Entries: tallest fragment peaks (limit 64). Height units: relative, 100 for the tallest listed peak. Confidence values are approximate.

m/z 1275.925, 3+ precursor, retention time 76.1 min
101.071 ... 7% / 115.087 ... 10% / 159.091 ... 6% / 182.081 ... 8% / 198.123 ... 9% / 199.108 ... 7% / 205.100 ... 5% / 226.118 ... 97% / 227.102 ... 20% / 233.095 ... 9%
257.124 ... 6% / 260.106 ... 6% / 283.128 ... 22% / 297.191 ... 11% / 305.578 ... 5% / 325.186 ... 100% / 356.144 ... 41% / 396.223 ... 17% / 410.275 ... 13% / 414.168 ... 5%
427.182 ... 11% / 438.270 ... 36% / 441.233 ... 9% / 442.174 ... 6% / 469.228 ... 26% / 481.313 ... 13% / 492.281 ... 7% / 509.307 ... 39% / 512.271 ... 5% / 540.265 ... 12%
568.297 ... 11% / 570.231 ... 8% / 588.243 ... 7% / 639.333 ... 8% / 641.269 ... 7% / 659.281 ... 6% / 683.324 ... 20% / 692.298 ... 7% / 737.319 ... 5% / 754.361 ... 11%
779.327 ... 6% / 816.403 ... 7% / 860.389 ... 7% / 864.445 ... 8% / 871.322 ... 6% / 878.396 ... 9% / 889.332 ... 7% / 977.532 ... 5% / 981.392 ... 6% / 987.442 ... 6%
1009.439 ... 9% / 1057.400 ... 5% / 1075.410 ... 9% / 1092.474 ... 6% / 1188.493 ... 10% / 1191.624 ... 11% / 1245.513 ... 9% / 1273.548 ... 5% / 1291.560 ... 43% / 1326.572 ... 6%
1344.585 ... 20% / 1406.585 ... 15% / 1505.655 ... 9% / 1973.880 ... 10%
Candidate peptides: {"EAMQQADDWLGVPQVIAPEEIVDPNVDEHSVMTY": 0.90}
Theoretical neutral mass: 3824.7550 Da
Backbone bonds with an ion: 16 of 33
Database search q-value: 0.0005
Species: Mus musculus
Measured neutral mass: 3824.753 Da
Identified fragments: int. VPQ (325.186) | y11 (1291.560) | int. PEE (356.144) | int. PQVIA (509.307) | int. PQVI (438.270) | int. PEEI (469.228) | y2 (283.128) | int. PEEIVD (683.324) | b12 (1344.585) | y12 (1406.585) | int. APEE (427.182) | int. PEEIV (568.297) | y17 (1973.880) | b10 (1188.493) | b11 (1245.513) | b9 (1075.410) | y13 (1505.655) | y1 (182.081) | b5-H2O (570.231) | b8 (889.332) | b6-H2O (641.269) | Q immonium (101.071) | b5 (588.243) | int. PNVDEH (692.298) | b12-H2O (1326.572) | y17(2+) (987.442) | W immonium (159.091) | y8 (981.392) | b8-H2O (871.322) | b6 (659.281) | b4-H2O (442.174) | b9-H2O (1057.400) | y11-H2O (1273.548) | y3 (414.168) | y6 (737.319)

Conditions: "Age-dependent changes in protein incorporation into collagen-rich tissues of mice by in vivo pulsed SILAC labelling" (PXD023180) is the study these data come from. Taxonomy: Mus musculus. Recorded for this sample: treatment: pulsed SILAC heavy lysine diet. The digest was prepared with trypsin. For these spectra the fragmentation method was HCD.